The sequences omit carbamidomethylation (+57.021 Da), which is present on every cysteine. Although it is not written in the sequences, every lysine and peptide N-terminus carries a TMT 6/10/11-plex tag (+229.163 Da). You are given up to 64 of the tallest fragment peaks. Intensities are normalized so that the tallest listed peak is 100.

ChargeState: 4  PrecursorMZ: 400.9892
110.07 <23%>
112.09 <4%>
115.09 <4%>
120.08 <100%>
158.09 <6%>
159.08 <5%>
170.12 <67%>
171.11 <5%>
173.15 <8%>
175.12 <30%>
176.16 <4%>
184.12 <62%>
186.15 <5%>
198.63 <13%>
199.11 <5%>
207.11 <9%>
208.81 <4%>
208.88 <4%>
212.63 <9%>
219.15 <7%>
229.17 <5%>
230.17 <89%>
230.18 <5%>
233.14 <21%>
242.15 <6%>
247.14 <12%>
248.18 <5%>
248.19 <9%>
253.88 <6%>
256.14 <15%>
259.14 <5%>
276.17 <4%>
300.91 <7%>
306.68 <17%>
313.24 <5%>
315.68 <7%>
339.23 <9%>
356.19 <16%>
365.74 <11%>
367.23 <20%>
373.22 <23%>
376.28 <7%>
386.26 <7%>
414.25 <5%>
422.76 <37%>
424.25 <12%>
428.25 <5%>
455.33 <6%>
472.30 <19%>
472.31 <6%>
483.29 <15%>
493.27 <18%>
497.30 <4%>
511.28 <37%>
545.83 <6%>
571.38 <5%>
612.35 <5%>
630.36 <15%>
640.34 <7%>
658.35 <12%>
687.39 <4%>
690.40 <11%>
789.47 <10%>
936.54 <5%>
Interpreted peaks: 120.08: Imm-F | 230.17: whole tag | 184.12: b1++ | 511.28: b3 | 422.76: y5++ | 175.12: y1 | 373.22: y3 | 110.07: Imm-H | 367.23: b1 | 472.30: y6++ | 493.27: b3-H2O | 356.19: y3-NH3 | 630.36: a4 | 256.14: b3++ | 483.29: a3 | 424.25: b2 | 658.35: b4 | 247.14: b3-H2O++ | 365.74: y4++ | 339.23: a1 | 212.63: b2++ | 640.34: b4-H2O | 472.31: int NK | 158.09: y1-NH3 | 545.83: y7++ | 414.25: y5-NH3++ | 171.11: int PT-CO | 199.11: int PT | 259.14: y2-NH3 | 571.38: int VNK | 112.09: Imm-R-NH3 | 276.17: y2
Proposed sequence: HGSFVNKPTR - almost certain
Mods: only the fixed ones | Molecular formula: C66[13C]8H119N19[15N]2O18 | Calculated monoisotopic mass: 1599.9251 Da | Mass error: +1.6 ppm | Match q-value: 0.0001

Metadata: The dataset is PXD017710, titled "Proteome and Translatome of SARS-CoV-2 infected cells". Organism of origin: Homo sapiens. Sample conditions: run type: fraction series; material: cells; fraction: 8. Enzyme: trypsin. Acquisition: HCD on Q Exactive HF.